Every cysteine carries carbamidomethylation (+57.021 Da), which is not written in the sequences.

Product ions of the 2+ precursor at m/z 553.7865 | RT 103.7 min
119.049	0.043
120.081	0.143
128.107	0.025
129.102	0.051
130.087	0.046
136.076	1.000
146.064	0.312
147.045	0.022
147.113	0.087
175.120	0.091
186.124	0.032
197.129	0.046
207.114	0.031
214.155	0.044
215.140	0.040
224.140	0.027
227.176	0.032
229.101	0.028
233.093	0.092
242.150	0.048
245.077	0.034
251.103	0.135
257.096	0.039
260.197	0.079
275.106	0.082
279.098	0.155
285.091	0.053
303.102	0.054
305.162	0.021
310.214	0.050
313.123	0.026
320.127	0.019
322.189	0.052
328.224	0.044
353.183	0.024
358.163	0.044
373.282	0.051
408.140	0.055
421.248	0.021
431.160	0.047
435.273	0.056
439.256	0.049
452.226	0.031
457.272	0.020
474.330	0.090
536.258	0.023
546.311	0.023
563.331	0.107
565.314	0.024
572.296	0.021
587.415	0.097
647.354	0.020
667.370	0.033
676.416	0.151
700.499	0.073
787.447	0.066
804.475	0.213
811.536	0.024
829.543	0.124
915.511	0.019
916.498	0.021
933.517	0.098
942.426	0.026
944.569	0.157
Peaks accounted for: 120.081 [imm F] | 146.064 [a1] | 175.120 [y1] | 275.106 [a2] | 285.091 [b2-H2O] | 303.102 [b2] | 305.162 [y2-NH3] | 322.189 [y2] | 431.160 [b3] | 435.273 [y3] | 563.331 [y4] | 676.416 [y5] | 787.447 [y6-NH3] | 804.475 [y6] | 915.511 [y7-H2O] | 916.498 [y7-NH3] | 933.517 [y7]
Candidate: [Acetyl]-MEQLQLFR - 85%; something unlisted - 15%
Modified residues: acetylation on the N-terminus | Molecular formula: C49H79N13O14S | Calculated monoisotopic mass: 1105.5590 Da | Precursor mass error: -0.5 ppm | Share of listed intensity explained: 32% | Backbone bonds with an ion: 7 of 7 | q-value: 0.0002 | Source protein: vesicle-fusing ATPase (ter94, Q2V0H5) | Protein positions: 44-51 | Organism: Bombyx mori | Measured neutral mass: 1105.558 Da

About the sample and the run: The sample was sourced from Bombyx mori. Recorded for this sample: material: whole animal; time: pupa, day 3 post-pupation; stage: pupa. Cleavage enzyme: trypsin. Precursors were fragmented using HCD; instrument: Orbitrap Exploris 480.